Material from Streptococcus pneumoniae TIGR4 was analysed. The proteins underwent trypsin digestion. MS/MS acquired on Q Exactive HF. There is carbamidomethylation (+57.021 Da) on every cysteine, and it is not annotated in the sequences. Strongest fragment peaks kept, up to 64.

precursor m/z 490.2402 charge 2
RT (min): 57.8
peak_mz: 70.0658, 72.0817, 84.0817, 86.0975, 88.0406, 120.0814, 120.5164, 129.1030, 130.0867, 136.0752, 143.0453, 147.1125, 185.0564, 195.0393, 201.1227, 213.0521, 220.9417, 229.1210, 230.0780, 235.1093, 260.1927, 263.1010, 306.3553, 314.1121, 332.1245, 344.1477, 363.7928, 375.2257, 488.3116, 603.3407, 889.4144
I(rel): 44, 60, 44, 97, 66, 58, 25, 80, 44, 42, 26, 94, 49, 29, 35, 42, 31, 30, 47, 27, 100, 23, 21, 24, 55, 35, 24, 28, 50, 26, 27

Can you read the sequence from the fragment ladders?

Since the precursor at m/z 490.2402 has charge 2+, its neutral mass is 978.466 Da.

y series read C-terminus first; origin at water plus a proton (19.018):
y1 147.1125: +128.0947 = K
y2 260.1927: +113.0802 = L/I
y3 375.2257: +115.0330 = D
y4 488.3116: +113.0859 = L/I
y5 603.3407: +115.0291 = D
Beyond the last y ion, up to the whole peptide (MH+): 376.13 = a stretch that the mass alone does not identify

Putting the steps together: [376.13 Da]DLDLK. This is not a full sequence. L is written for L/I.

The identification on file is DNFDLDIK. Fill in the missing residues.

376.13 Da is DNF, whose residues add up to 376.138.
Peptide mass: 978.466 Da (calculated).

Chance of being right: 0.99
Assignments: 84.0817 is imm. K-NH3, 86.0975 is imm. L/I, 88.0406 is a_1+, 120.0814 is imm. F, 129.1030 is y_1-H2O+, 130.0867 is y_1-NH3+, 147.1125 is y_1+, 201.1227 is internal DL-CO, 213.0521 is b_2-NH3+, 229.1210 is internal DL, 230.0780 is b_2+, 260.1927 is y_2+, 344.1477 is internal DLD, 375.2257 is y_3+, 488.3116 is y_4+, 603.3407 is y_5+